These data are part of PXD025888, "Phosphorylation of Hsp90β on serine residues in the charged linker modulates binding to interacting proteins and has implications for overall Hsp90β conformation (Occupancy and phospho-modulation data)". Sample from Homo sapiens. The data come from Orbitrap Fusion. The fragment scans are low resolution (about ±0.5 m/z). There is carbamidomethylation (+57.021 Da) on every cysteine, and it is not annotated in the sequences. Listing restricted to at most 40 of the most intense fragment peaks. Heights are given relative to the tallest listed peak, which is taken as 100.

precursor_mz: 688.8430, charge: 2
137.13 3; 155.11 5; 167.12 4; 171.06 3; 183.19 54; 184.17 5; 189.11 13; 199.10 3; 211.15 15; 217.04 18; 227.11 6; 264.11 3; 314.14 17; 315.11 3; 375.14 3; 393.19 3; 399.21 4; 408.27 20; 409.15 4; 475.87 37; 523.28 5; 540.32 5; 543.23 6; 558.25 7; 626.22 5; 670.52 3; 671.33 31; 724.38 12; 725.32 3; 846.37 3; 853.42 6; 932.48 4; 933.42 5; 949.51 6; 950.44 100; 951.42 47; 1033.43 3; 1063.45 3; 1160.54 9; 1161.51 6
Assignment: SEPIPESNDGPVK[Label:13C(6)15N(2)]
P(correct): 99%
Modified residues: a heavy SILAC label on K13 | Molecular formula: C52[13C]6H93N13[15N]2O23 | Calculated mass: 1375.6711 Da | Error: +0.3 ppm | Explained intensity: 65% | Protein: Protein disulfide-isomerase A3 (PDIA3, P30101) | Protein's organism: Homo sapiens | Measured neutral mass: 1375.671 Da | Stretches of unproven order: S1-E2, S7-N8, G10-V12
Annotated peaks: 155.11 = y1 | 408.27 = y4 | 523.28 = y5 | 724.38 = y7 | 853.42 = y8 | 950.44 = y9 | 475.87 = y9^2+ | 1063.45 = y10 | 1160.54 = y11 | 217.04 = b2 | 314.14 = b3 | 137.13 = y1-H2O | 932.48 = y9-H2O | 933.42 = y9-NH3 | 199.10 = b2-H2O | 189.11 = a2 | 399.21 = a4 | 725.32 = y7 iso1 | 951.42 = y9 iso1 | 1161.51 = y11 iso1